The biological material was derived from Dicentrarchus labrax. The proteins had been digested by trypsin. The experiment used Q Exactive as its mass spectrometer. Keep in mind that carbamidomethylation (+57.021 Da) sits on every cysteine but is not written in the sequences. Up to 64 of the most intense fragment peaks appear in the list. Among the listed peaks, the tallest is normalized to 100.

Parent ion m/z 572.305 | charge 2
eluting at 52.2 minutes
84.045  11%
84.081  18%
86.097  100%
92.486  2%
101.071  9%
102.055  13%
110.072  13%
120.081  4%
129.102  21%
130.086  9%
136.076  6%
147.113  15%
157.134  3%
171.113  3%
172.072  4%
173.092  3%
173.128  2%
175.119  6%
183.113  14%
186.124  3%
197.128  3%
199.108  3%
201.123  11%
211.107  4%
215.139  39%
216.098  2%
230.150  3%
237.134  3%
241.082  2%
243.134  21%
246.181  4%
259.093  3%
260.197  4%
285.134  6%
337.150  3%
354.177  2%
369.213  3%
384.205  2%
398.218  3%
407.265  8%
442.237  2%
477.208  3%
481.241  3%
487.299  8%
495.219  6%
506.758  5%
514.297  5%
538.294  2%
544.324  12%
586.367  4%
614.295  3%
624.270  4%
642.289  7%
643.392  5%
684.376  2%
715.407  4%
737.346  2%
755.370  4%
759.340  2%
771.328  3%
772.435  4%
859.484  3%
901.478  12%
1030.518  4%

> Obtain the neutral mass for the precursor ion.
Take the m/z, subtract 1.00728, multiply what remains by 2, and you get 1142.595 Da.

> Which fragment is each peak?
[(147.113, "y1"), (260.197, "y2"), (407.265, "y3"), (544.324, "y4"), (643.392, "y5"), (772.435, "y6"), (901.478, "y7"), (1030.518, "y8"), (243.134, "b2"), (737.346, "b6"), (129.102, "y1-18"), (130.086, "y1-17"), (442.237, "y7-18^2"), (506.758, "y8-18^2"), (215.139, "a2"), (237.134, "int(VH)"), (241.082, "int(EE-18)"), (259.093, "int(EE)"), (285.134, "int(HF)"), (384.205, "int(VHF)"), (398.218, "int(HFL)"), (495.219, "int(EEVH)"), (84.045, "E-18 immonium"), (84.081, "K-17 immonium"), (86.097, "L/I immonium"), (102.055, "E immonium"), (110.072, "H immonium"), (120.081, "F immonium")]

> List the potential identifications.
1. LEEEVHFLK (99%)

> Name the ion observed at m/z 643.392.
The annotation at m/z 643.392 is y5, which stands for the last 5 residues (VHFLK), charge 1+.

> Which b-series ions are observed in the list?
b2 and b6.

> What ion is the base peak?
m/z: 86.097 | Ion: L/I immonium | Description: the immonium ion of leucine or isoleucine

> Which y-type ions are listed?
y1, y2, y3, y4, y5, y6, y7 and y8.